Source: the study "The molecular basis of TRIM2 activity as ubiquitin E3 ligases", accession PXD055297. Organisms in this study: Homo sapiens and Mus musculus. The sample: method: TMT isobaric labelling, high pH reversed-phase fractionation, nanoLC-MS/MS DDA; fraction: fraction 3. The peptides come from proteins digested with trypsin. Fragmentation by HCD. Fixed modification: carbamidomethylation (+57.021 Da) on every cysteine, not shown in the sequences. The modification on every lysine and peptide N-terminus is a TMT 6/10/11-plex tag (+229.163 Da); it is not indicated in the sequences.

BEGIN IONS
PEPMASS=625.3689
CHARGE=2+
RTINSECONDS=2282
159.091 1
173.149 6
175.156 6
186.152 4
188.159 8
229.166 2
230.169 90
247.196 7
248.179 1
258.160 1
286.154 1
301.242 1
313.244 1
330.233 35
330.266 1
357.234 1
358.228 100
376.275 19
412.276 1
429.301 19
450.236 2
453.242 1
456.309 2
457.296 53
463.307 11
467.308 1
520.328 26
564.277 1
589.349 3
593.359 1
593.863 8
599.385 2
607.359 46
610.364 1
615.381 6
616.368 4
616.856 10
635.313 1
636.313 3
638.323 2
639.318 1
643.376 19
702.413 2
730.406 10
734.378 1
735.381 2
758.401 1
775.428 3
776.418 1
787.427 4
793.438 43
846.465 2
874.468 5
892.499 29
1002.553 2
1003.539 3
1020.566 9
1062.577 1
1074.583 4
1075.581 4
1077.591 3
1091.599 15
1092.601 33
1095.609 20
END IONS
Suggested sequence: QVWSGSK - 0.99
Modifications: only the fixed ones | Elemental formula: C51[13C]8H94N12[15N]2O15 | Monoisotopic mass: 1248.7232 Da | Error: +0.0 ppm | Explained intensity: 77% | Bonds covered: 6 of 6 | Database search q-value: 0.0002 | Protein match: Protein OS-9 (Os9, Q8K2C7) | Location: 282-288
Labelled peaks: {"Imm-W": 159.091, "cleaved tag": 230.169, "internal VW-CO": 258.160, "internal VW": 286.154, "a1": 330.233, "b1": 358.228, "y1": 376.275, "a2": 429.301, "b2": 457.296, "y2": 463.307, "y3": 520.328, "y4-H2O": 589.349, "y4": 607.359, "a3": 615.381, "prec-H2O^2+": 616.368, "prec-NH3^2+": 616.856, "b3": 643.376, "a4": 702.413, "b4": 730.406, "y5-H2O": 775.428, "y5-NH3": 776.418, "b5": 787.427, "y5": 793.438, "a6": 846.465, "b6": 874.468, "y6": 892.499}